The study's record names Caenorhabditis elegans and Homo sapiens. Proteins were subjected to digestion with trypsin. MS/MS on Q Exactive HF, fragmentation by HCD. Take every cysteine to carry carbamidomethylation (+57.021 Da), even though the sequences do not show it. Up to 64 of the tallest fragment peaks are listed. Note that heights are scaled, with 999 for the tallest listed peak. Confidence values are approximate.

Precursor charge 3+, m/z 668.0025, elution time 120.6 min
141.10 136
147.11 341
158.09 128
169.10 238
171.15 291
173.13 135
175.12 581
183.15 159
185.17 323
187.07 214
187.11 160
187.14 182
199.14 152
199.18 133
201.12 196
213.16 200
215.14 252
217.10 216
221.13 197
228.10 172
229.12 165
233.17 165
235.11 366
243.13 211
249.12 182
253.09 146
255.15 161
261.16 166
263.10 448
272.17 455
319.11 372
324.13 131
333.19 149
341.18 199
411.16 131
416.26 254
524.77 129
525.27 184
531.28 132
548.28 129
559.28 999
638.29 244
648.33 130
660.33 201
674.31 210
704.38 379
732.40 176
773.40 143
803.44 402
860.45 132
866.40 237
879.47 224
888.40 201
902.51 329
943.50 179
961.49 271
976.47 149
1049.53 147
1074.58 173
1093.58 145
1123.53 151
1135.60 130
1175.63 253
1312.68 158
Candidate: FDAEQVHTLTSIEDLQR
Match confidence: secure
Alternatives: none close
Mods: none; Elemental formula: C86H136N24O31; Calculated monoisotopic mass: 2000.9803 Da; Intensity explained: 22%; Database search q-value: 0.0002; Protein match: TEP1-F (tep-1, Q7YTU0); Location: 1388-1404; Residues the ladder does not order: F1-D2, A3-V6, S11-I12, L15-Q16
Peak identities:
141.10 136 ?
147.11 341 ?
158.09 128 y1-NH3
169.10 238 ?
171.15 291 ?
173.13 135 ?
175.12 581 y1
183.15 159 ?
185.17 323 ?
187.07 214 ?
187.11 160 ?
187.14 182 ?
199.14 152 ?
199.18 133 ?
201.12 196 ?
213.16 200 ?
215.14 252 ?
217.10 216 ?
221.13 197 ?
228.10 172 ?
229.12 165 ?
233.17 165 ?
235.11 366 a2
243.13 211 ?
249.12 182 ?
253.09 146 ?
255.15 161 ?
261.16 166 ?
263.10 448 b2
272.17 455 ?
319.11 372 ?
324.13 131 ?
333.19 149 ?
341.18 199 ?
411.16 131 ?
416.26 254 y3
524.77 129 ?
525.27 184 ?
531.28 132 y4
548.28 129 ?
559.28 999 ?
638.29 244 ?
648.33 130 y11-NH3^2
660.33 201 y5
674.31 210 ?
704.38 379 ?
732.40 176 ?
773.40 143 ?
803.44 402 ?
860.45 132 y7
866.40 237 ?
879.47 224 ?
888.40 201 ?
902.51 329 ?
943.50 179 ?
961.49 271 y8
976.47 149 ?
1049.53 147 ?
1074.58 173 y9
1093.58 145 ?
1123.53 151 ?
1135.60 130 ?
1175.63 253 y10
1312.68 158 y11